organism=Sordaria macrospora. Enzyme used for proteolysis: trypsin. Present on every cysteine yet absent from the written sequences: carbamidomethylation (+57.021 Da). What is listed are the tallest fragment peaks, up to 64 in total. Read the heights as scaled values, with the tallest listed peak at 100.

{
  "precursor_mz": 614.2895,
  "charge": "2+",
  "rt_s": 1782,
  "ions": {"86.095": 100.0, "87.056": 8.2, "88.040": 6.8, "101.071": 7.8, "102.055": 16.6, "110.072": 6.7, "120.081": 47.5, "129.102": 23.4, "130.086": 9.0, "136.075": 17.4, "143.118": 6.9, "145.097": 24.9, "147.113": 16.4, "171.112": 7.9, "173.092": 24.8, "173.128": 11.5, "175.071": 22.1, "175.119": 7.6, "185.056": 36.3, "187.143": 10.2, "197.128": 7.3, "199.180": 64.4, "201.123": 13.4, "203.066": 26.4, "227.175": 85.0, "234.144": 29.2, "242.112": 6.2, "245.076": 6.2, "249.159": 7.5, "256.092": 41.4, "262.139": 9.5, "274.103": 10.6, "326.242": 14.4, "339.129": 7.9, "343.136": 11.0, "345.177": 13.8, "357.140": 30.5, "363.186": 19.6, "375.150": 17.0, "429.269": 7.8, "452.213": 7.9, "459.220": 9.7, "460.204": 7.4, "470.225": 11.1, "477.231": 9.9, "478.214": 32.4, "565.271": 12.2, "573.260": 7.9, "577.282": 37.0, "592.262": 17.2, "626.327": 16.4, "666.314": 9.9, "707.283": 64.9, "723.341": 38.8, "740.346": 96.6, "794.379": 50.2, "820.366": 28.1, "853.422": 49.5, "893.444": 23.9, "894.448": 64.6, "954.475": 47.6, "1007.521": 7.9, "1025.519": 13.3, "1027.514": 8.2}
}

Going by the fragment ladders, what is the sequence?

Precursor at m/z 614.2895 and 2+, hence neutral mass 1226.564 Da.

We read the y series from the C-terminus, starting from water plus a proton (19.018):
y1 147.113: +128.095 = K
y2 234.144: +87.031 = S
y3 363.186: +129.042 = E
y4 478.214: +115.028 = D
y5 577.282: +99.068 = V
y6 740.346: +163.064 = Y
y7 853.422: +113.076 = L/I
y8 954.475: +101.053 = T
y9 1025.519: +71.044 = A
Beyond the last y ion, up to the whole peptide (MH+): 202.05 = maybe D + S; order not shown

b series from the N-terminal end, starting value H+ (1.007):
b2 203.066: +202.059 = maybe A + M, or D + S; order not shown
b3 274.103: +71.037 = A
b4 375.150: +101.047 = T

From these steps alone: {202.059}ATLYVDESK. Mass does not tell L from I, so L stands for either.

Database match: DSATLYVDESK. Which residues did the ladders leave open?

Gap 202.059 -> DS (202.059)
Its calculated mass is 1226.567 Da, and the precursor gives 1226.564.

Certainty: firm
Peak identities:
86.095	immonium L/I
740.346	y6
853.422	y7
954.475	y8
256.092	b3-18
577.282	y5
185.056	b2-18
478.214	y4
357.140	b4-18
234.144	y2
203.066	b2
129.102	y1-18
175.071	a2
363.186	y3
136.075	immonium Y
375.150	b4
102.055	immonium E
147.113	y1
345.177	y3-18
1025.519	y9
470.225	b5-18
274.103	b3
130.086	y1-17
460.204	y4-18
88.040	a1
245.076	DE internal
Another precursor seems to contribute: TATQNGFGNELDDNTDK (3+), giving b2 173.092, y2 262.139, y4 477.231, b6 573.260, y6 707.283, y7 820.366